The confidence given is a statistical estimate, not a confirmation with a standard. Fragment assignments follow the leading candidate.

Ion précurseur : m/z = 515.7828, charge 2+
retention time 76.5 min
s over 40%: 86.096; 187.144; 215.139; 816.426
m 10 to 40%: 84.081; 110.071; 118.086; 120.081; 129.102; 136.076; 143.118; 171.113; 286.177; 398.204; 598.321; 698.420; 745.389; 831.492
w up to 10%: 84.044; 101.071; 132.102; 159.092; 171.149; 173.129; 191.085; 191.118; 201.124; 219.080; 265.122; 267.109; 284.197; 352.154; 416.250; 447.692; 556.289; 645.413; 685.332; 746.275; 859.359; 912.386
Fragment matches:
ion	m/z
a2	187.14
immonium L/I	86.10
y7	816.43
b2	215.14
immonium H	110.07
y6	745.39
y3	398.20
y5	598.32
b3	286.18
immonium F	120.08
internal HE	267.11
internal SI	201.12
internal SI-CO	173.13
y1	132.10
immonium E-H2O	84.04
Interpretation: TLAFSIHEL (confidence 99%)
Mods: none; Taxon: Homo sapiens

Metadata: The sample is from Homo sapiens. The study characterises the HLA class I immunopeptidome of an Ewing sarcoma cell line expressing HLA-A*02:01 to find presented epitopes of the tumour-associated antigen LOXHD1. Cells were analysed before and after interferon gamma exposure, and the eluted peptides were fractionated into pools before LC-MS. Recorded for this sample: run type: fraction series; strain: SK-N-MC expressing HLA-A*02:01; material: cells; health: Ewing sarcoma; treatment: interferon gamma; dose: 100 IU/mL; time: 24 h; extract: HLA class I peptides (bb7.2 immunoprecipitation); fraction: 9. No protease was added before measurement. Mass spectrometer: Orbitrap Fusion. Fragmentation method: HCD.